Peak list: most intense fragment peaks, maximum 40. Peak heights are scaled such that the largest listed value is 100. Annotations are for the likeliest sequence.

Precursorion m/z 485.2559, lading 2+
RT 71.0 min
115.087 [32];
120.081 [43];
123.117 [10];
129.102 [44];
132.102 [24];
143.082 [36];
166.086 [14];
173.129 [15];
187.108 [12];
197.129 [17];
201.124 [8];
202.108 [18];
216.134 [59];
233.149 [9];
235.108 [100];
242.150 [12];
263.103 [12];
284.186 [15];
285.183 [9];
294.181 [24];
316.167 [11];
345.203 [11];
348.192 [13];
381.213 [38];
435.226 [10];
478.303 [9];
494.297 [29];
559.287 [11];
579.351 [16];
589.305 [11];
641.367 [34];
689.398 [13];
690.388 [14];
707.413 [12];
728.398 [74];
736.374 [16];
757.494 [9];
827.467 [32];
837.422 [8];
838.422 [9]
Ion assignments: 132.102 = y1 +L, 478.303 = y4 +KFA, 579.351 = y5 +T, 707.413 = y6 +Q, 263.103 = b2 +DF, 689.398 = y6-H2O, 690.388 = y6-NH3, 345.203 = y6-H2O 2+, 235.108 = a2, 120.081 = imm(F)
Rank 1: DFQTKFAL (99%)
Precursor error: +0.5 ppm
Cleavages seen: 4 of 7
Protein match: Myeloid differentiation primary response protein MyD88 (MYD88, Q99836)
Species: Homo sapiens
Order not shown by the fragments: D1-F2, K5-A7
Apparently also in the isolation window: AAVSFISKF (2+), giving 143.082 = b2, 166.086 = y1, 242.150 = b3, 294.181 = y2, 381.213 = y3, 494.297 = y4, 641.367 = y5, 728.398 = y6, 827.467 = y7

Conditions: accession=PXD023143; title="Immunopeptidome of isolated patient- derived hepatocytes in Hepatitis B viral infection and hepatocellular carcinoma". Source species: Homo sapiens. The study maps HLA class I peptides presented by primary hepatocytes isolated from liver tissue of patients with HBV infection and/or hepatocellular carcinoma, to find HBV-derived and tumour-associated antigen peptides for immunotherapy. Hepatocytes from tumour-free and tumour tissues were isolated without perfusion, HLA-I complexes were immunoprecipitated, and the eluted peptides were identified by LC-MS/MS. Sample details: extract: HLA-I bound peptides (immunoprecipitation). No digest: the peptides were measured without adding a protease. How were the spectra acquired? On Orbitrap Fusion Lumos, using HCD.